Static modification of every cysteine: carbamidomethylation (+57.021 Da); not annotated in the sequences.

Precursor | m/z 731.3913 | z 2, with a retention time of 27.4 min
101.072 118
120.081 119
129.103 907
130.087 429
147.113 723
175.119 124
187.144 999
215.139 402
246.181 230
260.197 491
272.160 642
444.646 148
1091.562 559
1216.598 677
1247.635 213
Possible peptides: {"TLGVSKDVSDAELK": "fairly confident"}
Modified residues: none; Monoisotopic mass: 1460.7722 Da; Mass error: -2.9 ppm; Share of listed intensity explained: 76%; Bonds covered: 5 of 13; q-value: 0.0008; Neutral mass: 1460.768 Da; Order not fixed by the main ion series: T1-L2, S5-E12
Fragment matches: 129.103: y1-H2O, 130.087: y1-NH3, 147.113: y1, 187.144: a2, 215.139: b2, 260.197: y2, 272.160: b3, 1091.562: y10

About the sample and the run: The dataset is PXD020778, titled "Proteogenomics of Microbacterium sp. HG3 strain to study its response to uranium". The origin of the sample is Microbacterium sp. The sample: strain: HG3. Proteolysis: trypsin. The measurements were made on Q Exactive HF.